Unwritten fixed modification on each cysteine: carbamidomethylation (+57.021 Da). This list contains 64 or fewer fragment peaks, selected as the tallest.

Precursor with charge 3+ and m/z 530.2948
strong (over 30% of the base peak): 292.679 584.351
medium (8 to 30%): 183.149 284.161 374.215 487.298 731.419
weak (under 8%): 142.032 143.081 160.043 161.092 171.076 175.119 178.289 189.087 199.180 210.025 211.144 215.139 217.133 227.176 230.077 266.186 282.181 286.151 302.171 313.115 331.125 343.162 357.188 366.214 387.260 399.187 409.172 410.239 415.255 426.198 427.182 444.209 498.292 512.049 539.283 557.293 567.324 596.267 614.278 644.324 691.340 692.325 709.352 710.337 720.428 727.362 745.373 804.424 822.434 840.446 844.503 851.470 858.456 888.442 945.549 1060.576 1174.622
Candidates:
1) STLINDTLFPIAQR - 0.99
Modifications: none
Calculated monoisotopic mass: 1587.8621 Da
Backbone bonds with an ion: 11 of 13
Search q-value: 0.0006
Taxon: Escherichia coli
Precursor neutral mass: 1587.863 Da
Annotated peaks: 161.092 (a2) | 171.076 (b2-H2O) | 175.119 (y1) | 183.149 (internal-PI-CO) | 189.087 (b2) | 199.180 (internal-LI-CO) | 211.144 (internal-PI) | 215.139 (internal-TL) | 227.176 (internal-LI) | 230.077 (internal-ND) | 282.181 (internal-PIA) | 284.161 (b3-H2O) | 286.151 (y2-NH3) | 292.679 (y5^2) | 302.171 (b3) | 313.115 (internal-NDT-H2O) | 331.125 (internal-NDT) | 343.162 (internal-IND) | 357.188 (y3-NH3) | 366.214 (y6^2) | 374.215 (y3) | 387.260 (a4) | 410.239 (internal-PIAQ) | 415.255 (b4) | 444.209 (internal-INDT) | 487.298 (y4) | 567.324 (y5-NH3) | 584.351 (y5) | 644.324 (b6) | 727.362 (b7-H2O) | 731.419 (y6) | 745.373 (b7) | 840.446 (b8-H2O) | 844.503 (y7) | 858.456 (b8) | 945.549 (y8) | 1060.576 (y9) | 1174.622 (y10)

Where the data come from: Sample from Escherichia coli. Sample conditions: run type: fraction series; strain: K12; material: affinity pull-down eluate from cell lysate; genotype: SPA-tagged rpoB; treatment: anti-FLAG pull-down, bait RpoB; extract: sulfo-SDA crosslinked tryptic peptides, peptide size exclusion fraction; fraction: SEC fraction 10. Protease for the digest: trypsin. Mass spectrometer: Orbitrap Fusion Lumos.